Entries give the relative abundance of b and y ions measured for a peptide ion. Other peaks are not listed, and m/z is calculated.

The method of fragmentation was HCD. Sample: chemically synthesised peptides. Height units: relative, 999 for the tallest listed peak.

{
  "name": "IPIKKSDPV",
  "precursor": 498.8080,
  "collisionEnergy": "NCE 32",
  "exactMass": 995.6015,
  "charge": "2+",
  "moz": [442.266,215.139,673.388,786.472,883.525,211.144,782.477,545.293,393.740,118.086,391.742,330.166,324.228],
  "int": [999,356,235,161,140,126,111,47,23,17,15,14,11],
  "annotation": ["y8++","y2","y6","y7","y8","b2","b7","y5","y7++","y1","b7++","y3","b3"]
}

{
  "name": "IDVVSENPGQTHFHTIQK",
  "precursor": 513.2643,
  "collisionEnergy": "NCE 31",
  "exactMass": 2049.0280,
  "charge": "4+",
  "moz": [647.339,431.895,514.287,229.118,812.397,147.113,328.187,598.812,704.360,275.171,506.272,626.362,489.303,427.255,861.932,910.489,1011.537],
  "int": [999,447,345,285,284,269,268,224,169,99,84,81,72,72,70,55,50],
  "annotation": ["y11++","y11+++","b5","b2","y14++","y1","b3","y10++","y12++","y2","y8++","y5","y4","b4","y15++","y7","y8"]
}

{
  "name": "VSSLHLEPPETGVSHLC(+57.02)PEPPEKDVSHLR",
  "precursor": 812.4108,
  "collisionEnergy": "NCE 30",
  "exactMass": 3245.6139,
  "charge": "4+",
  "moz": [589.320,827.745,766.409,637.367,1035.502,524.283,782.383,726.389,838.925,1177.632,1080.580,702.367,907.454,795.394,950.970,922.454,611.362,540.793,720.029,605.305,175.119,634.316,842.439,512.294,908.453,427.746,854.484,785.897,1079.539,615.305,1241.113,1403.728,863.462,667.339,1192.587,1089.557,432.235,288.203,983.527,954.140,624.317,870.759,480.761,187.108,1029.015,1247.627,717.367,595.806,673.851,545.282,686.346,274.140],
  "int": [999,448,421,180,176,165,164,142,121,116,114,100,94,92,88,83,82,77,72,72,72,66,63,61,60,58,57,56,55,50,48,46,40,39,38,38,36,36,35,31,30,30,28,27,26,24,23,21,21,19,16,14],
  "annotation": ["y10++","y22+++","b7","b6","b19++","b5","y13++","y6","y14++","y10","y9","y12++","y15++","y21+++","y16++","b17++","y5","y9++","y19+++","y15+++","y1","y16+++","b16++","y4","y24+++","y7++","y7","b15++","y19++","b17+++","y22++","y12","b8","y17+++","y21++","b10","b8++","y2","y8","y25+++","b12++","y23+++","b9++","b2","y18++","b12","b14++","b11++","b13++","b10++","y18+++","b3"]
}

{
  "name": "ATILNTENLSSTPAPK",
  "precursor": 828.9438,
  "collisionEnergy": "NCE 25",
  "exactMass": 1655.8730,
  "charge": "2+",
  "moz": [1258.627,412.255,286.176,687.367,1144.584,244.166,1043.537,914.494,399.260,513.303,1371.711,686.359,600.335,800.451,742.901,743.393,970.520,173.092,614.351,629.817,315.203,857.436,1057.552,1413.722,1245.632,1484.796,793.425,147.113,572.796],
  "int": [999,771,702,639,588,531,459,432,412,398,337,254,240,203,172,153,147,120,114,57,50,39,36,33,27,25,21,18,16],
  "annotation": ["y12","y4","b3","y7","y11","y2","y10","y9","b4","y5","y13","y13++","y6","y8","y14++","b7","b9","b2","b6","y12++","y3","b8","b10","b14","b12","y14","y15++","y1","y11++"]
}

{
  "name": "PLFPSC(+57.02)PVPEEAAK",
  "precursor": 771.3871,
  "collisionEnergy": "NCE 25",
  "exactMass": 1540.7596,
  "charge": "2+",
  "moz": [1184.562,666.319,211.144,358.213,592.784,840.446,644.325,1331.630,1087.509,898.449,1000.477,702.328,500.742,418.230,289.187,218.150,147.113,455.265,1444.714,542.297,1395.661,722.861,1124.544,1253.587,1324.624],
  "int": [999,710,501,449,391,239,189,174,86,82,52,49,33,27,25,24,24,21,12,11,11,9,8,8,7],
  "annotation": ["y11","y12++","b2","b3","y11++","y8","y6","y12","y10","b8","y9","b6","y9++","y4","y3","y2","y1","b4","y13","b5","b13","y13++","b10","b11","b12"]
}